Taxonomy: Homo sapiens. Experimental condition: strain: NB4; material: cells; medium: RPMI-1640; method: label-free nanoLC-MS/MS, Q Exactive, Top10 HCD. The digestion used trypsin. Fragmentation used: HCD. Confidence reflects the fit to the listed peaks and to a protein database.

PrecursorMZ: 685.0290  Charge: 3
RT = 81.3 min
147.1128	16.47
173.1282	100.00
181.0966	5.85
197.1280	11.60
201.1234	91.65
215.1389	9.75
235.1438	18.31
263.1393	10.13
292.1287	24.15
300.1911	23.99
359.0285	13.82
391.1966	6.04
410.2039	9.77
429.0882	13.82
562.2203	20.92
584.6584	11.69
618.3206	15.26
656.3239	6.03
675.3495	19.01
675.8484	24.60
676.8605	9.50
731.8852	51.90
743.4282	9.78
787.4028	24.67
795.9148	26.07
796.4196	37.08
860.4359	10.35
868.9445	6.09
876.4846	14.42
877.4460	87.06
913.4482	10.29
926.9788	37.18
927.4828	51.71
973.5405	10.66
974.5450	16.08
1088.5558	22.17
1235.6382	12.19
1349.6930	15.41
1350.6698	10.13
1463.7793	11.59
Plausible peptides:
1) SLVYQLNFDQTLRNVDK, probability 99%
Formula: C91H145N25O29
Explained intensity: 77%
Bond coverage: 8 of 16
Protein: Alpha-1,6-mannosyl-glycoprotein 2-beta-N-acetylglucosaminyltransferase (MGAT2, Q10469)
Location: 93-109
Protein's organism: Homo sapiens
Measured neutral mass: 2052.065 Da
Residues whose order the peaks leave open: S1-L2, F8-D9, Q10-D16
Peak annotations:
173.1282  a(2)
201.1234  b(2)
877.4460  y(14)^2+
731.8852  y(12)^2+
927.4828  y(15)^2+ M+1
926.9788  y(15)^2+
796.4196  y(13)^2+ M+1
795.9148  y(13)^2+
787.4028  y(13)-NH3^2+
675.8484  y(11)^2+ M+1
292.1287  internal-YQ
300.1911  b(3)
675.3495  y(11)^2+
235.1438  internal-VY-CO
147.1128  y(1)
618.3206  y(10)^2+
1235.6382  y(10)
197.1280  internal-TL-H2O
973.5405  y(8)
263.1393  internal-VY
215.1389  internal-TL
391.1966  internal-VYQ